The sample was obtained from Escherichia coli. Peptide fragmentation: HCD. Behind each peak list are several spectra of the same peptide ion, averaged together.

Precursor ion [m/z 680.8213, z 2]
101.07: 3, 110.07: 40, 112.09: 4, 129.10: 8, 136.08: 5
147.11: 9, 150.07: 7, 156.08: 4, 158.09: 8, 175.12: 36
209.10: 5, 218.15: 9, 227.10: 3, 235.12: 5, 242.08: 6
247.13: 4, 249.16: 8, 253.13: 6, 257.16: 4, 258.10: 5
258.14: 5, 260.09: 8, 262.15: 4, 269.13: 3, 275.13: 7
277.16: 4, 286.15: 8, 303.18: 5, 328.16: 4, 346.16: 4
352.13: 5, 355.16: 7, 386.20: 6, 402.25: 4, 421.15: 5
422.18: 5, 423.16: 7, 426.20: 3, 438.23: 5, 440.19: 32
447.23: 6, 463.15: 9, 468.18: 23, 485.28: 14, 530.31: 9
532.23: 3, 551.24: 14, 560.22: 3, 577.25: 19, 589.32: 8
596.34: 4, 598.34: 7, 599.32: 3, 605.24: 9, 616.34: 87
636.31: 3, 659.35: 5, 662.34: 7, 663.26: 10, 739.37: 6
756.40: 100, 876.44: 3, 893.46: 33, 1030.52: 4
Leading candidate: GSDAHHPEQAGVR
Certainty: 99%
Modified residues: none
Molecular formula: C55H85N21O20
Calculated monoisotopic mass: 1359.6280 Da
Bonds covered: 8 of 12
Order taken from the database: G1-D3, A10-V12
Fragment annotation: y1 (175.12), y4 (402.25), y5 (530.31), y6 (659.35), y7 (756.40), y8 (893.46), y8++ (447.23), y9 (1030.52), b3 (260.09), b5 (468.18), b6 (605.24), y1-NH3 (158.09), y2-NH3 (257.16), y7-NH3 (739.37), y8-NH3 (876.44), y8-H2O++ (438.23), b3-H2O (242.08), a5 (440.19), a6 (577.25), internal-AH (209.10), internal-PE (227.10), internal-HP (235.12), internal-HH-CO (247.13), internal-HH (275.13), internal-PEQ (355.16), internal-PEQA (426.20), Q immonium (101.07), H immonium (110.07), R-NH3 immonium (112.09)